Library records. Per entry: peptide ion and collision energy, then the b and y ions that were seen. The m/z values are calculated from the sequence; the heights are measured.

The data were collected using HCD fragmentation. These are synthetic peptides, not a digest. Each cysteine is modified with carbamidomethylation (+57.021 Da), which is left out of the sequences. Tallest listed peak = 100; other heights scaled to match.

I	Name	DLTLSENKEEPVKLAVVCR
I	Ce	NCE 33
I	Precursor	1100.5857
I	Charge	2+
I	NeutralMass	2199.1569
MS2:
175.119 , 21 "y1+"
229.118 , 29 "b2+"
330.166 , 55 "b3+"
335.150 , 17 "y2+"
434.218 , 23 "y3+"
443.250 , 8 "b4+"
530.282 , 7 "b5+"
533.286 , 18 "y4+"
585.837 , 2 "y10++"
604.324 , 37 "y5+"
659.325 , 2 "b6+"
714.406 , 12 "y12++"
717.408 , 29 "y6+"
771.427 , 23 "y13++"
773.368 , 4 "b7+"
835.948 , 11 "y14++"
845.503 , 22 "y7+"
879.464 , 26 "y15++"
901.463 , 3 "b8+"
936.006 , 17 "y16++"
944.571 , 4 "y8+"
986.530 , 20 "y17++"
1030.505 , 15 "b9+"
1041.624 , 100 "y9+"
1043.072 , 17 "y18++"
1159.548 , 16 "b10+"
1170.666 , 44 "y10+"
1299.709 , 35 "y11+"
1427.804 , 5 "y12+"
1541.847 , 5 "y13+"
$$$$

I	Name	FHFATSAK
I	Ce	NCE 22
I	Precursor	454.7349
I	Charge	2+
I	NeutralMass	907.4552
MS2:
147.113 , 5 "y1+"
218.150 , 2 "y2+"
285.135 , 68 "b2+"
305.182 , 2 "y3+"
381.201 , 65 "y7++"
406.230 , 3 "y4+"
432.203 , 11 "b3+"
477.267 , 13 "y5+"
503.240 , 1 "b4+"
604.288 , 1 "b5+"
624.335 , 100 "y6+"
691.320 , 2 "b6+"
761.394 , 3 "y7+"
762.357 , 4 "b7+"
$$$$

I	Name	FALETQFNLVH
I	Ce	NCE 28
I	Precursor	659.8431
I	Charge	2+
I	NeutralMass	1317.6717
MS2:
156.077 , 39 "y1+"
219.113 , 100 "b2+"
255.145 , 18 "y2+"
332.197 , 28 "b3+"
368.229 , 15 "y3+"
429.727 , 11 "y7++"
461.239 , 11 "b4+"
482.272 , 16 "y4+"
494.248 , 8 "y8++"
550.790 , 18 "y9++"
629.341 , 39 "y5+"
757.399 , 22 "y6+"
858.447 , 58 "y7+"
987.489 , 52 "y8+"
1100.573 , 31 "y9+"
1171.611 , 8 "y10+"
$$$$

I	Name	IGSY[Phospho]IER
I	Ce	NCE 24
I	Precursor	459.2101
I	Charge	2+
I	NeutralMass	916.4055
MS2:
171.113 , 14 "b2+"
175.119 , 5 "y1+"
258.145 , 2 "b3+"
304.162 , 2 "y2+"
374.157 , 14 "y5++"
402.668 , 23 "y6++"
417.246 , 4 "y3+"
660.275 , 6 "y4+"
747.307 , 33 "y5+"
804.329 , 100 "y6+"
$$$$

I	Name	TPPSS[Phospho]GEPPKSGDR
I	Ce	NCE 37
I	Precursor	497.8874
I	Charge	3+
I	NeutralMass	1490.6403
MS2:
175.119 , 44 "y1+"
199.108 , 29 "b2+"
330.177 , 22 "y6++"
378.704 , 97 "y7++"
434.199 , 41 "y4+"
562.294 , 18 "y5+"
647.277 , 7 "y12++"
659.347 , 42 "y6+"
756.400 , 100 "y7+"
885.442 , 6 "y8+"
942.464 , 6 "y9+"
$$$$

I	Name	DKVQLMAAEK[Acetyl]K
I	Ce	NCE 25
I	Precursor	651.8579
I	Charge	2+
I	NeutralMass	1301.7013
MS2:
147.113 , 18 "y1+"
244.129 , 63 "b2+"
317.218 , 45 "y2+"
343.198 , 58 "b3+"
446.261 , 17 "y3+"
471.256 , 20 "b4+"
517.298 , 29 "y4+"
530.297 , 4 "y9++"
578.805 , 3 "b10++"
584.340 , 30 "b5+"
588.335 , 55 "y5+"
594.344 , 48 "y10++"
715.381 , 20 "b6+"
719.376 , 82 "y6+"
786.418 , 14 "b7+"
832.460 , 70 "y7+"
857.455 , 10 "b8+"
960.518 , 100 "y8+"
986.498 , 20 "b9+"
1059.587 , 85 "y9+"
1156.603 , 15 "b10+"
$$$$

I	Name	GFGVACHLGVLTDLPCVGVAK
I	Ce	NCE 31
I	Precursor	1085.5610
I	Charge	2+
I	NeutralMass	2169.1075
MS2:
147.113 , 15 "y1+"
205.097 , 6 "b2+"
218.150 , 35 "y2+"
262.119 , 14 "b3+"
317.218 , 10 "y3+"
361.187 , 8 "b4+"
374.240 , 56 "y4+"
432.224 , 6 "b5+"
473.308 , 24 "y5+"
556.289 , 7 "b11++"
633.339 , 10 "y6+"
664.327 , 11 "b13++"
720.869 , 7 "b14++"
729.314 , 42 "b7+"
730.392 , 100 "y7+"
769.395 , 4 "b15++"
789.937 , 10 "y15++"
842.398 , 59 "b8+"
843.476 , 44 "y8+"
869.953 , 13 "y16++"
899.419 , 23 "b9+"
905.471 , 8 "y17++"
927.456 , 8 "b18++"
958.503 , 14 "y9+"
983.516 , 7 "y19++"
998.488 , 46 "b10+"
1012.508 , 3 "b20++"
1059.550 , 21 "y10+"
1111.572 , 24 "b11+"
1172.634 , 34 "y11+"
1212.619 , 7 "b12+"
1271.703 , 10 "y12+"
1327.646 , 39 "b13+"
1328.724 , 63 "y13+"
1440.730 , 49 "b14+"
1578.867 , 10 "y15+"
1697.814 , 1 "b16+"
1738.898 , 4 "y16+"
1796.882 , 4 "b17+"
1809.935 , 3 "y17+"
1853.904 , 4 "b18+"
1952.972 , 3 "b19+"
$$$$

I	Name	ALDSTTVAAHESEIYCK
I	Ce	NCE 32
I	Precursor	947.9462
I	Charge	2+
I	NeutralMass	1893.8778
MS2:
147.113 , 30 "y1+"
185.128 , 41 "b2+"
300.155 , 36 "b3+"
307.143 , 100 "y2+"
387.187 , 15 "b4+"
470.207 , 82 "y3+"
533.237 , 7 "y8++"
583.291 , 29 "y4+"
589.283 , 9 "b6+"
604.274 , 10 "y10++"
653.808 , 9 "y11++"
704.332 , 15 "y12++"
712.333 , 15 "y5+"
754.856 , 11 "y13++"
798.372 , 25 "y14++"
799.365 , 47 "y6+"
855.886 , 14 "y15++"
912.428 , 12 "y16++"
928.408 , 35 "y7+"
967.484 , 13 "b10+"
1065.467 , 68 "y8+"
1096.527 , 8 "b11+"
1136.504 , 54 "y9+"
1183.559 , 6 "b12+"
1207.541 , 87 "y10+"
1306.610 , 28 "y11+"
1312.602 , 30 "b13+"
1407.657 , 34 "y12+"
1425.686 , 20 "b14+"
1508.705 , 15 "y13+"
1588.749 , 19 "b15+"
1595.737 , 7 "y14+"
$$$$

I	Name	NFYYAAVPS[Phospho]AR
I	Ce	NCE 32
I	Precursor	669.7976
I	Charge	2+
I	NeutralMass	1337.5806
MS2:
175.119 , 20 "y1+"
246.156 , 15 "y2+"
262.119 , 65 "b2+"
425.182 , 100 "b3+"
510.207 , 19 "y4+"
680.313 , 13 "y6+"
751.350 , 22 "y7+"
914.413 , 25 "y8+"
1077.476 , 19 "y9+"
$$$$